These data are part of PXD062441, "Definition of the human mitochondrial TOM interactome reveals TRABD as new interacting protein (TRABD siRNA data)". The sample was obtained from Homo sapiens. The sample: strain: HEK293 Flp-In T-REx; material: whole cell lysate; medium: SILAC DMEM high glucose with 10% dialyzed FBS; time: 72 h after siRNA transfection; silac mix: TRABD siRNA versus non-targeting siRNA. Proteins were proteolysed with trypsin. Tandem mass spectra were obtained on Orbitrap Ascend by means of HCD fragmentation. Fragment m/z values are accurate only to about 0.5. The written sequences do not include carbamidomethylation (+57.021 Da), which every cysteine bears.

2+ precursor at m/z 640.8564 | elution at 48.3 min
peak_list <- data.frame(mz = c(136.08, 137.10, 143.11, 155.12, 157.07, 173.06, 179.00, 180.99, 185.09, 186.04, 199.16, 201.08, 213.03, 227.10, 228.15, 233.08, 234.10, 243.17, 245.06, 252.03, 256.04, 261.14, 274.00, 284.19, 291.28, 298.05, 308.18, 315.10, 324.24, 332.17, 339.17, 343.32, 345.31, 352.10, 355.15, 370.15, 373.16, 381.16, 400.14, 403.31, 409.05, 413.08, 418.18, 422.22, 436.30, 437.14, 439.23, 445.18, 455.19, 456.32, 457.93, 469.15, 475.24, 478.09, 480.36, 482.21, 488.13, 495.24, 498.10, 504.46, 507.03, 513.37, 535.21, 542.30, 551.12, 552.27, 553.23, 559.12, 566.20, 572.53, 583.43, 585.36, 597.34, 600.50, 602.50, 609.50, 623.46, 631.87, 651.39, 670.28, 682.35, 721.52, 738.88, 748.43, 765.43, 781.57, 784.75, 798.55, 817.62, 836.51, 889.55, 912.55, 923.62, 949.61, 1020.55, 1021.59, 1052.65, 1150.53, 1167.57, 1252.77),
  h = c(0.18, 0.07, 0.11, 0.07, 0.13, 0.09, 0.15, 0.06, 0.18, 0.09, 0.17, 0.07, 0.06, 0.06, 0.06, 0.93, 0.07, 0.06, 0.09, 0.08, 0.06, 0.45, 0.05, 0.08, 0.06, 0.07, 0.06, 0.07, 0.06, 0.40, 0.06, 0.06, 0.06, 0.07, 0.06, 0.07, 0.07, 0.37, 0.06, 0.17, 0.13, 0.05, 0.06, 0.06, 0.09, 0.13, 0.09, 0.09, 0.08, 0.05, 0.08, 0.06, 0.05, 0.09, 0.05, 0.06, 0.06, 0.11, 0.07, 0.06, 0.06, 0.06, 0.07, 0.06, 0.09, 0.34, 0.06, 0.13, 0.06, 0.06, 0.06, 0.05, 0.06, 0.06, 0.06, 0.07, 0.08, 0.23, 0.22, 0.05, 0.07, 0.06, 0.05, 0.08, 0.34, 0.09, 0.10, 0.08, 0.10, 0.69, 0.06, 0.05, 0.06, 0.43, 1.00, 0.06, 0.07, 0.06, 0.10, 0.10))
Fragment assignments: 155.12 -> y1 +K[Label:13C(6)15N(2)], 284.19 -> y2 +E, 381.16 -> y3 +P, 495.24 -> y4 +N, 552.27 -> y5 +G, 651.39 -> y6 +V, 765.43 -> y7 +N, 836.51 -> y8 +A, 949.61 -> y9 +L, 475.24 -> y9^2+, 1020.55 -> y10 +A, 261.14 -> b2 +FI, 332.17 -> b3 +A, 445.18 -> b4 +L, 535.21 -> y5-NH3, 748.43 -> y7-NH3, 243.17 -> b2-H2O, 233.08 -> a2, 631.87 -> prec-H2O^2+, 553.23 -> y5 isotope, 1021.59 -> y10 isotope
Top hit: FIALANVGNPEK[Label:13C(6)15N(2)], probability 99%
Chemical formula: C52[13C]6H93N13[15N]2O17 | Calculated mass: 1279.7016 Da | Mass error: -2.6 ppm | Share of listed intensity explained: 50% | Bonds covered: 10 of 11 | Protein's organism: Homo sapiens | Neutral mass: 1279.698 Da